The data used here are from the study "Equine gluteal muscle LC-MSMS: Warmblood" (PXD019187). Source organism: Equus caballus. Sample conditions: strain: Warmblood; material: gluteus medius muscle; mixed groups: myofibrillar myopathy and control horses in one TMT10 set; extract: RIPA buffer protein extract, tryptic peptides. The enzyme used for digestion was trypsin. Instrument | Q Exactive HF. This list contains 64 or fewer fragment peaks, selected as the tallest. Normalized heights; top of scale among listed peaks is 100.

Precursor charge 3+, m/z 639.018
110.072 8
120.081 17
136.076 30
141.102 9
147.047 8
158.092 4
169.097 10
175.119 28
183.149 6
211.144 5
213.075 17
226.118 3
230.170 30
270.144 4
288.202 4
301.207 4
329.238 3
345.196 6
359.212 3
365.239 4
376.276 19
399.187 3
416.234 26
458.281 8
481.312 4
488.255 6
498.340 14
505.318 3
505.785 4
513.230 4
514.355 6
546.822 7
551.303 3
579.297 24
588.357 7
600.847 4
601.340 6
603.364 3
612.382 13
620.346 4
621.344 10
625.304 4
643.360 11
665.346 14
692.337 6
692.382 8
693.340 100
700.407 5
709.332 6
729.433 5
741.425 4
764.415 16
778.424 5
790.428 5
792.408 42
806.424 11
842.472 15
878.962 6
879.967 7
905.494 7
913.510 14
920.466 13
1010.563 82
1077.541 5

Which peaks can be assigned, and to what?
136.076 -> immonium Y, 141.102 -> internal PA-CO, 158.092 -> y1-NH3, 169.097 -> internal PA, 175.119 -> y1, 183.149 -> internal LP-CO, 211.144 -> internal LP, 230.170 -> tag ion, 270.144 -> internal PAT, 288.202 -> y2, 301.207 -> b1, 399.187 -> internal PATE, 416.234 -> b2, 481.312 -> y4-NH3, 498.340 -> y4, 505.785 -> y9++, 513.230 -> internal PATEN, 551.303 -> a3, 579.297 -> b3, 612.382 -> y5, 665.346 -> a4, 693.340 -> b4, 741.425 -> y6, 764.415 -> a5, 792.408 -> b5, 842.472 -> y7, 905.494 -> b6, 913.510 -> y8, 1010.563 -> y9

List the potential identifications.
- [+229.1629]-ADYNVLPATENPLLR (0.99)

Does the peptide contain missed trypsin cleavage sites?
None were missed.

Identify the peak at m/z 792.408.
m/z 792.408 is assigned as b5, that is, the first 5 residues (ADYNV), charge 1+.

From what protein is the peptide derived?
Nebulin (NEB, F6U1P4), residues 355 to 369.